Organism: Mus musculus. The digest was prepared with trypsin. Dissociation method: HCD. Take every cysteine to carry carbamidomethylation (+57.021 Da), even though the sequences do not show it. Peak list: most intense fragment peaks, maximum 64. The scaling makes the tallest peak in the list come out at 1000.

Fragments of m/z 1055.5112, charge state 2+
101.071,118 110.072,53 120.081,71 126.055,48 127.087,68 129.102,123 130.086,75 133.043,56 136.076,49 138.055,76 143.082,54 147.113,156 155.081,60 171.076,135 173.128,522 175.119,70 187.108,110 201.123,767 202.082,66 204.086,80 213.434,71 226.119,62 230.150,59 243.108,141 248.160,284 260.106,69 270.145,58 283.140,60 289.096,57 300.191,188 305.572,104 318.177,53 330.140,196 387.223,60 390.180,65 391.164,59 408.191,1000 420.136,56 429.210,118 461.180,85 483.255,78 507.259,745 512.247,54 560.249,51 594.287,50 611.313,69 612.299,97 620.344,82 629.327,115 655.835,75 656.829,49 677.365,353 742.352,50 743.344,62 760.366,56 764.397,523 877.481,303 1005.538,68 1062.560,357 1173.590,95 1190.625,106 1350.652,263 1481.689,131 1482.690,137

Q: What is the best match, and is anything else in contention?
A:
1) TVVSNQMCQGQLSGIVCTK - 99%

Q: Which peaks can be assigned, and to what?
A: 147.113: y1+; 248.160: y2+; 408.191: y3+; 507.259: y4+; 620.344: y5+; 677.365: y6+; 764.397: y7+; 877.481: y8+; 1005.538: y9+; 1062.560: y10+; 1190.625: y11+; 1350.652: y12+; 1481.689: y13+; 201.123: b2+; 300.191: b3+; 387.223: b4+; 629.327: b6+; 760.366: b7+; 129.102: y1-H2O+; 130.086: y1-NH3+; 230.150: y2-H2O+; 390.180: y3-H2O+; 391.164: y3-NH3+; 1173.590: y11-NH3+; 483.255: b5-H2O+; 611.313: b6-H2O+; 612.299: b6-NH3+; 742.352: b7-H2O+; 743.344: b7-NH3+; 173.128: a2+; 187.108: internal VS; 202.082: internal SN; 243.108: internal NQ; 260.106: internal QM; 289.096: internal CQ; 330.140: internal SNQ; 420.136: internal QMC; 429.210: internal VSNQ; 461.180: internal SNQM; 101.071: Imm-Q; 133.043: Imm-C(cam); 1482.690: y13+ isotope